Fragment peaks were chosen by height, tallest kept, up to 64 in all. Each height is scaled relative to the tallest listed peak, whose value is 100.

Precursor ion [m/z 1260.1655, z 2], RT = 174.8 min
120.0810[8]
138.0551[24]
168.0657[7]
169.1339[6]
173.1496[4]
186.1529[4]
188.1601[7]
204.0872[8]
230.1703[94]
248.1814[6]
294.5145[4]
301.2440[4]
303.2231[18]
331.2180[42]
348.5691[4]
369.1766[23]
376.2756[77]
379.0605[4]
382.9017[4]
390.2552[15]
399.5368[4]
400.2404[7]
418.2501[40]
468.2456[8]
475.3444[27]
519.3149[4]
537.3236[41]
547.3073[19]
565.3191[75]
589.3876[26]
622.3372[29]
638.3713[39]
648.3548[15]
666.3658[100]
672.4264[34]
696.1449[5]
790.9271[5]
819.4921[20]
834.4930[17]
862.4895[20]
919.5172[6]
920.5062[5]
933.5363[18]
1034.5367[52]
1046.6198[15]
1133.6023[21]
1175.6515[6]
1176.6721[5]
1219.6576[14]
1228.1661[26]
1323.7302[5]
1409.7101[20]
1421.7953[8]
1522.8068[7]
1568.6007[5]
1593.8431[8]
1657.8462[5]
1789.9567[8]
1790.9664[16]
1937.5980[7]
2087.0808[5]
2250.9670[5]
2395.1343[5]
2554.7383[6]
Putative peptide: (tmt)-TSFTPVGDVFELNFM(ox)NVK(tmt)
How sure: confident
Elemental formula: C110[13C]8H181N23[15N]2O33S; Theoretical neutral mass: 2518.3183 Da; Error: -0.8 ppm; Share of listed intensity explained: 81%; Protein's organism: Homo sapiens
Fragment annotation: 120.0810 -> Imm-F; 230.1703 -> cleaved tag; 303.2231 -> a1; 331.2180 -> b1; 369.1766 -> int. PVGD; 376.2756 -> y1; 390.2552 -> a2; 400.2404 -> b2-18; 418.2501 -> b2; 468.2456 -> int. PVGDV; 475.3444 -> y2; 537.3236 -> a3; 547.3073 -> b3-18; 565.3191 -> b3; 589.3876 -> y3; 638.3713 -> a4; 648.3548 -> b4-18; 666.3658 -> b4; 672.4264 -> y4-64; 819.4921 -> y5-64; 834.4930 -> a6; 862.4895 -> b6; 919.5172 -> b7; 933.5363 -> y6-64; 1034.5367 -> b8; 1046.6198 -> y7-64; 1133.6023 -> b9; 1228.1661 -> precursor-64^2+; 1409.7101 -> b11; 1421.7953 -> y10-64; 1522.8068 -> b12; 1593.8431 -> y12-64; 1657.8462 -> y12

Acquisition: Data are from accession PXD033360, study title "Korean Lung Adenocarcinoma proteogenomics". The sample analysed here came from Homo sapiens. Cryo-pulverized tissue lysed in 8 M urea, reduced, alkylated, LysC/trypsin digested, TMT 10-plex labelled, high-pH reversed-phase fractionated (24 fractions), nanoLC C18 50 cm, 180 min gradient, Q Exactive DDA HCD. Sample conditions: material: lung tissue; clinical group: never-smoker lung adenocarcinoma without EGFR or ALK alteration; extract: tryptic peptides, high-pH reversed-phase fraction, global proteome; fraction: 10. Protein cleavage by trypsin. The measurements used Q Exactive as the mass spectrometer and HCD for fragmentation.